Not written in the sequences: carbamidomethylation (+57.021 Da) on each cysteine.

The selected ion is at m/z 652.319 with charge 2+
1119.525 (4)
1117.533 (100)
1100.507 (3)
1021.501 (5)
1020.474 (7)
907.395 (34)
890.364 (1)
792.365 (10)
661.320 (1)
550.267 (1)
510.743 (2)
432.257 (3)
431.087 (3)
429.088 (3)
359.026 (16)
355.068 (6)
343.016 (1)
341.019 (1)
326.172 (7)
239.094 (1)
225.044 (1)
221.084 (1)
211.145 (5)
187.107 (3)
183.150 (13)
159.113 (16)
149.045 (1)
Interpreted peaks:
* 432.26 = y3 +REK
* 661.32 = y5 +ND
* 792.37 = y6 +M
* 907.40 = y7 +D
* 1020.47 = y8 +I
* 510.74 = y8^2+
* 1117.53 = y9 +P
* 187.11 = b2 +SV
* 890.36 = y7-NH3
* 1100.51 = y9-NH3
* 550.27 = y9-H2O^2+
* 159.11 = a2
* 183.15 = PI-CO internal
* 211.15 = PI internal
* 326.17 = PID internal
Matches:
- SVPIDMNDREK, 99%
Modifications: none
Elemental formula: C53H90N16O20S
Theoretical neutral mass: 1302.6238 Da
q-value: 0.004
Source protein: T-complex protein 1 subunit gamma (LOC113503333, A0A7E5WJN2)
Species: Trichoplusia ni

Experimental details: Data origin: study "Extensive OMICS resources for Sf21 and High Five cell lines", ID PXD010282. Organisms in this study: Spodoptera frugiperda and Trichoplusia ni. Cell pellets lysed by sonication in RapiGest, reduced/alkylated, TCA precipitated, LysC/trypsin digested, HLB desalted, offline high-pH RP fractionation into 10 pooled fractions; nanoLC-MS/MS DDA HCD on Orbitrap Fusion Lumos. Experimental condition: strain: High Five; material: cells; extract: tryptic peptides, high pH reversed-phase prefractionated; method: MaxQuant Andromeda peak list, HCD FTMS. Proteins were proteolysed with trypsin. The peak lists were processed by MaxQuant, which moves fragments of known charge to their 1+ m/z.